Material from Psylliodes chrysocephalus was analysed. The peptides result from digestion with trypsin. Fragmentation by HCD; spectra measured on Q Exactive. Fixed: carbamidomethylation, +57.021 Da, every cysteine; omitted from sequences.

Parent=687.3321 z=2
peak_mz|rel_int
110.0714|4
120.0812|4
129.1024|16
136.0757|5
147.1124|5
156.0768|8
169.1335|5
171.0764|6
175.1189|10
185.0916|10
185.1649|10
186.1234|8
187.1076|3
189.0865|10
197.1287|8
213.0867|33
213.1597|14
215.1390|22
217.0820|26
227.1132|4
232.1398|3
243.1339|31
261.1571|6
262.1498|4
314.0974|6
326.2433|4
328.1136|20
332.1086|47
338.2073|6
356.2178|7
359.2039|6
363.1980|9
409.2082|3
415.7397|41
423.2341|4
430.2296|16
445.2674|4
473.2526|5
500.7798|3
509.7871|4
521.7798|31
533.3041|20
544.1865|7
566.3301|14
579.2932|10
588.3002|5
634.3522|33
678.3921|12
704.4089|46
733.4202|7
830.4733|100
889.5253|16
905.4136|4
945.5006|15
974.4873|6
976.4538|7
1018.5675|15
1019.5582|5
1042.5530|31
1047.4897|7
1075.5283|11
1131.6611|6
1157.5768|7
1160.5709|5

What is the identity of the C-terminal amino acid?
It is arginine (R).

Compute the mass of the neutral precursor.
1372.650 Da, the result of (m/z minus 1.00728) times 2.

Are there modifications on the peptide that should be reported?
No modifications to list.

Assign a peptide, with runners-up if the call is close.
TDDPDPVTGLTSR, 99%

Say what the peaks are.
int PV-CO = 169.1335, y1+ = 175.1189, int DP-CO = 185.0916, a2+ = 189.0865, int PV = 197.1287, int DP = 213.0867, int LT = 215.1390, b2+ = 217.0820, y2+ = 262.1498, b3-H2O+ = 314.0974, int DDP = 328.1136, b3+ = 332.1086, y3+ = 363.1980, int PDPV = 409.2082, y8++ = 415.7397, y9++ = 473.2526, y10++ = 521.7798, y5+ = 533.3041, b5+ = 544.1865, y11++ = 579.2932, y6+ = 634.3522, y7+ = 733.4202, y8+ = 830.4733, y9+ = 945.5006, y10+ = 1042.5530, y11+ = 1157.5768

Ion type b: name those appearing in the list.
b2, b3 and b5.

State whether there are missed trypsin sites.
No missed cleavages.